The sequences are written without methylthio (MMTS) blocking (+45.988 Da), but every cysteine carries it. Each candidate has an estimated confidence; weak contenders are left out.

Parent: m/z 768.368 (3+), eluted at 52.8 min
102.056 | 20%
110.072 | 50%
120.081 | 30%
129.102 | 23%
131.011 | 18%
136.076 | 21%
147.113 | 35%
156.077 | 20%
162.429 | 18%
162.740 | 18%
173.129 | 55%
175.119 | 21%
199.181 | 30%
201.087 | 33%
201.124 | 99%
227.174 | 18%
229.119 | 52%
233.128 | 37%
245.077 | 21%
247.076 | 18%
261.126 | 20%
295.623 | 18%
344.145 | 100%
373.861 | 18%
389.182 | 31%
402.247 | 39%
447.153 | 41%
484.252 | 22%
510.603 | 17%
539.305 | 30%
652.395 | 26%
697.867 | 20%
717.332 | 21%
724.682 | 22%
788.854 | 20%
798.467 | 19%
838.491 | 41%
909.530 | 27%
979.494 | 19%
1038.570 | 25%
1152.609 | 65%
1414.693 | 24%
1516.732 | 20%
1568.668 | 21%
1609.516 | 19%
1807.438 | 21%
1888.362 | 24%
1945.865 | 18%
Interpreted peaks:
175.119,y1 +R
402.247,y3 +NL
539.305,y4 +H
652.395,y5 +L
838.491,y7 +SV
909.530,y8 +A
1038.570,y9 +E
1152.609,y10 +N
1414.693,y12 +CL
229.119,b2 +VE
344.145,b3 +D
201.124,a2
201.087,internal-AE
245.077,internal-ED
247.076,internal-DM
447.153,internal-EDMA
102.056,imm E
110.072,imm H
Interpretation: VEDMAELTCLNEASVLHNLR
Confidence: firm
PTMs: only the fixed ones
Theoretical neutral mass: 2302.0756 Da
Explained intensity: 51%
Bond coverage: 11 of 19
Measured neutral mass: 2302.082 Da

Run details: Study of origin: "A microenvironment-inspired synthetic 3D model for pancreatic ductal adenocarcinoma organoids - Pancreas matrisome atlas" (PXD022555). The sample was prepared from Mus musculus. Sample details: strain: C57BL/6; material: pancreas; health: normal; extract: extracellular matrix proteins. The protease here was trypsin. Instrument | Q Exactive HF-X.